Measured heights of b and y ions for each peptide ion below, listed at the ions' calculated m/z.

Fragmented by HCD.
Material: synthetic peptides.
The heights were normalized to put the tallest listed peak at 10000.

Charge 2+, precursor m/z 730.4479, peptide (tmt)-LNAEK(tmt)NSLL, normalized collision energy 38
1) 245.186;200 [y2+]
2) 343.254;4299 [b1+]
3) 457.297;3501 [b2+]
4) 507.821;2000 [b5++]
5) 528.334;1700 [b3+]
6) 564.843;5000 [b6++]
7) 608.359;10000 [b7++]
8) 657.377;3501 [b4+]
9) 664.901;5698 [b8++]
10) 803.519;2600 [y5+]
11) 932.561;1300 [y6+]
12) 1003.599;1899 [y7+]
13) 1117.641;3201 [y8+]

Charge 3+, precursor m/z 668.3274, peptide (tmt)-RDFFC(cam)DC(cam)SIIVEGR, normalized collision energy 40
1) 175.119;4800 [y1+]
2) 193.639;700 [b1++]
3) 232.140;7900 [y2+]
4) 251.153;3999 [b2++]
5) 324.687;500 [b3++]
6) 386.271;600 [b1+]
7) 398.221;800 [b4++]
8) 460.251;4500 [y4+]
9) 478.237;1300 [b5++]
10) 501.298;1000 [b2+]
11) 535.750;10000 [b6++]
12) 573.336;6602 [y5+]
13) 604.774;1000 [y10++]
14) 615.765;2500 [b7++]
15) 648.367;400 [b3+]
16) 659.281;4199 [b8++]
17) 686.420;2700 [y6+]
18) 715.823;1700 [b9++]
19) 772.365;500 [b10++]
20) 773.452;3201 [y7+]
21) 795.435;600 [b4+]
22) 933.482;3401 [y8+]
23) 955.466;200 [b5+]
24) 1048.509;1300 [y9+]
25) 1070.493;1700 [b6+]
26) 1208.540;900 [y10+]
27) 1230.523;300 [b7+]
28) 1317.555;900 [b8+]
29) 1355.608;300 [y11+]
30) 1430.639;400 [b9+]
31) 1502.677;300 [y12+]
32) 1617.704;200 [y13+]

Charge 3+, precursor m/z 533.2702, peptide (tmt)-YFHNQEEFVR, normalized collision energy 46
1) 175.119;5898 [y1+]
2) 274.187;900 [y2+]
3) 339.184;1801 [b3++]
4) 396.206;700 [b4++]
5) 421.256;1899 [y3+]
6) 460.235;300 [b5++]
7) 524.756;100 [b6++]
8) 540.302;10000 [b2+]
9) 550.298;1500 [y4+]
10) 677.361;200 [b3+]
11) 679.341;1100 [y5+]
12) 807.400;1000 [y6+]
13) 921.442;1500 [y7+]

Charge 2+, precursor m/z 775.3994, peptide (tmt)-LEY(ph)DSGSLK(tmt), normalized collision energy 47
1) 343.254;10000 [b1+]
2) 376.276;9399 [y1+]
3) 472.297;8198 [b2+]
4) 489.360;2400 [y2+]
5) 576.392;1300 [y3+]
6) 633.413;1300 [y4+]
7) 715.327;1200 [b3+]
8) 720.445;2100 [y5+]
9) 830.353;2700 [b4+]
10) 835.472;500 [y6+]
11) 917.385;400 [b5+]
12) 1061.439;300 [b7+]

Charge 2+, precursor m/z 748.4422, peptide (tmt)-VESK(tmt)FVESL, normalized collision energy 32
1) 132.102;100 [y1+]
2) 219.134;200 [y2+]
3) 329.239;1801 [b1+]
4) 348.177;100 [y3+]
5) 451.789;1300 [b4++]
6) 458.281;1600 [b2+]
7) 525.323;2500 [b5++]
8) 545.313;300 [b3+]
9) 574.858;5298 [b6++]
10) 639.379;10000 [b7++]
11) 682.895;4299 [b8++]
12) 902.571;200 [b4+]
13) 951.571;300 [y6+]
14) 1038.603;900 [y7+]
15) 1049.640;200 [b5+]
16) 1148.708;200 [b6+]
17) 1167.646;1200 [y8+]